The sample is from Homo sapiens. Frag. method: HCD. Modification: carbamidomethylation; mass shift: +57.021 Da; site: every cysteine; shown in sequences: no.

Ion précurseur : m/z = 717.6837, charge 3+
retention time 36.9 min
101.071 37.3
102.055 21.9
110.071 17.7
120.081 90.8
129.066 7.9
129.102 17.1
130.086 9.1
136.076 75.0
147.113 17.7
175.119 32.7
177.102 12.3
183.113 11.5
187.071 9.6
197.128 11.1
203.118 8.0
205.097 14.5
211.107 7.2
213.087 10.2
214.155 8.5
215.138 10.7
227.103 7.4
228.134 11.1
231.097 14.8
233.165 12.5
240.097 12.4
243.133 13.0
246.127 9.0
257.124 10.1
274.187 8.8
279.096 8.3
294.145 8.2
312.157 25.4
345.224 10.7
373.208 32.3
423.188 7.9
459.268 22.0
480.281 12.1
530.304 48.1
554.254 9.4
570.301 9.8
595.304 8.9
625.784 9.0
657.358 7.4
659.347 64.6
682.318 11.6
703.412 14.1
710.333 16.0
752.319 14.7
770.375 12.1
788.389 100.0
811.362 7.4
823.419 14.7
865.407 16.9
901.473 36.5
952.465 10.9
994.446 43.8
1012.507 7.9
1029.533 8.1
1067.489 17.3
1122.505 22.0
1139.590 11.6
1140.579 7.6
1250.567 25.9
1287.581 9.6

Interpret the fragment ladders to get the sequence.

The precursor's neutral mass is 2150.029 Da, given m/z 717.6837 and charge 3+.

y ions, from the C-terminus, starting at water plus a proton (19.018):
y1 175.119: +156.101 = R
y2 274.187: +99.068 = V
y3 345.224: +71.037 = A
y4 459.268: +114.044 = N
y5 530.304: +71.036 = A
y6 659.347: +129.043 = E
y7 788.389: +129.042 = E
y8 901.473: +113.084 = L/I
y9 1029.533: +128.060 = Q
Step from the last y ion to MH+: 1121.50 = unidentified residues

Here is the b series, read from the N-terminus and starting from a proton (1.007):
b? 211.107: +210.100 = unidentified residues
b? 312.157: +101.050 = T
b? 752.319: +440.162 = unidentified residues
b? 865.407: +113.088 = L/I
b? 994.446: +129.039 = E
b? 1122.505: +128.059 = Q
b? 1250.567: +128.062 = Q

Reading, N- to C-terminus: <gap 210.100>T<gap 440.162>LEQQLEEANAVR (unresolved stretches are given as masses). Each L may be isoleucine.

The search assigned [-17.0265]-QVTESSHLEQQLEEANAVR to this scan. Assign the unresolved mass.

The gap of 210.100 is [-17.0265]-QV, calculated 210.100.
The gap of 440.162 is ESSH, calculated 440.166.
Calculated mass 2150.024 Da; observed 2150.029 Da.

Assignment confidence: high
Peak assignments:
y1: 175.119
y2: 274.187
y3: 345.224
y4: 459.268
y5: 530.304
y6: 659.347
y7: 788.389
y8: 901.473
y9: 1029.533
b2: 211.107
b3: 312.157
b7: 752.319
b8: 865.407
b9: 994.446
b10: 1122.505
b11: 1250.567
b11++: 625.784
b14++: 811.362
y7-H2O: 770.375
y9-NH3: 1012.507
y10-H2O: 1139.590
b3-H2O: 294.145
b4-H2O: 423.188
a2: 183.113
int TE-H2O: 213.087
int LE-CO: 215.138
int TE: 231.097
int LE: 243.133
int QQ: 257.124
imm. Q: 101.071
imm. E: 102.055
imm. H: 110.071